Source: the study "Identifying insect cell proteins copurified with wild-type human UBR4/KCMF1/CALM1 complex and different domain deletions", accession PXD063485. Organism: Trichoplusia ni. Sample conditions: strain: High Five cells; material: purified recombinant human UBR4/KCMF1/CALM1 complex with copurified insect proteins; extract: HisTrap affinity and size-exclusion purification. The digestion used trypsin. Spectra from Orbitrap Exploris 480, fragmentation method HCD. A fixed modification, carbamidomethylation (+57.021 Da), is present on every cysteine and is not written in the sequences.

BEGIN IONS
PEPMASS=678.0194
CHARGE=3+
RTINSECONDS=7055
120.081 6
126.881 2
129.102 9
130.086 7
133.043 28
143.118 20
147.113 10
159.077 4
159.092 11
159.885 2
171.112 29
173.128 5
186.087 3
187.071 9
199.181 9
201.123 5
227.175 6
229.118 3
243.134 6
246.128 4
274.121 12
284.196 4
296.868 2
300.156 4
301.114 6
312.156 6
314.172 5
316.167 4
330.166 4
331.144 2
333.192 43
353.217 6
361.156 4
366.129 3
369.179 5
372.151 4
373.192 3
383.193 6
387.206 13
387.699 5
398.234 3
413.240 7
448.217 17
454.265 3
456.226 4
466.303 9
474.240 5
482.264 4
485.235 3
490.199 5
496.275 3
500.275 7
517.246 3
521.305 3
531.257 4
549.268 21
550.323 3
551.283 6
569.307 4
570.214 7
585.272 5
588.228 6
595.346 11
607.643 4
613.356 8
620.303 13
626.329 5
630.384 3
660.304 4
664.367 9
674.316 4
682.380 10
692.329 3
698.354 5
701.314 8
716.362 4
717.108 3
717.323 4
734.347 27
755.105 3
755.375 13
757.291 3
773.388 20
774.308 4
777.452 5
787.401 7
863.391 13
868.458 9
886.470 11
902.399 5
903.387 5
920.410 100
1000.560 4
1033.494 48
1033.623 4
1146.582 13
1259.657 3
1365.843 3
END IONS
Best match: VALESICLLLGENATDWK (high)
Modified residues: only the fixed ones
Calculated monoisotopic mass: 2031.0347 Da
Mass error: +0.8 ppm
Intensity explained: 77%
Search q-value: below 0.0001
Protein match: Dynein heavy chain, cytoplasmic (LOC113503403, A0A7E5WLB6)
Protein's organism: Trichoplusia ni
Interpreted peaks: y8 (920.410), y9 (1033.494), y2 (333.192), b2 (171.112), immonium C(cam) (133.043), y6 (734.347), y4 (549.268), a2 (143.118), b7 (773.388), y3 (448.217), y10 (1146.582), ICL internal (387.206), y7 (863.391), b7-H2O (755.375), y5 (620.303), IC internal (274.121), b8 (886.470), immonium W (159.092), b6-H2O (595.346), y1 (147.113), GE internal (187.071), b8-H2O (868.458), y1-H2O (129.102), LL-CO internal (199.181), b6 (613.356), b5 (500.275), y1-NH3 (130.086), b4 (413.240), LES-H2O internal (312.156), GEN internal (301.114), LE internal (243.134), LL internal (227.175), ALE internal (314.172), ESIC internal (490.199), SI internal (201.123), y8-NH3 (903.387), SI-CO internal (173.128), SICL internal (474.240), y8-H2O (902.399), b3 (284.196), SIC internal (361.156), GENA internal (372.151), LGE internal (300.156), GE-CO internal (159.077), IC-CO internal (246.128), y2-NH3 (316.167), y6-NH3 (717.323), b5-H2O (482.264), y4-H2O (531.257), LES internal (330.166), NA internal (186.087), y11 (1259.657), y9²⁺ (517.246)